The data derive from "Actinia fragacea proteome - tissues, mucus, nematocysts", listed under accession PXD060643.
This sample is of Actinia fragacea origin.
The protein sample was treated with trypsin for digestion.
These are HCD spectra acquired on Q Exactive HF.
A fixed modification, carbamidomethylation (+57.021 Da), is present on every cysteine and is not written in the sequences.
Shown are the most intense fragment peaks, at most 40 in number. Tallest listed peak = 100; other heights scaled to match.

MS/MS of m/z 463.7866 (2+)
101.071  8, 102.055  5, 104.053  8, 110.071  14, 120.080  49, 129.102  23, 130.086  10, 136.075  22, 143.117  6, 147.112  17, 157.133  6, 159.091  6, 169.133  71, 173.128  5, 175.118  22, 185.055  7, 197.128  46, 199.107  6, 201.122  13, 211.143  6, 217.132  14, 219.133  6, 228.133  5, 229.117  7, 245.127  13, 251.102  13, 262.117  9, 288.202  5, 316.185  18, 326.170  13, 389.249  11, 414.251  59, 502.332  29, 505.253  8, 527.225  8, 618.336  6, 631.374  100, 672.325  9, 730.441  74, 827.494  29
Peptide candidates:
1. VPVEITIR (very strong, 99%)
Molecular formula: C42H75N11O12
Theoretical neutral mass: 925.5597 Da
Neutral mass: 925.559 Da
Termini: one end was not made by the enzyme
Interpreted peaks:
175.118: y1 +R
288.202: y2 +I
389.249: y3 +T
502.332: y4 +I
631.374: y5 +E
730.441: y6 +V
827.494: y7 +P
414.251: y7++
197.128: b2 +VP
169.133: a2
201.122: internal VE-CO
229.117: internal VE
326.170: internal PVE
102.055: immonium E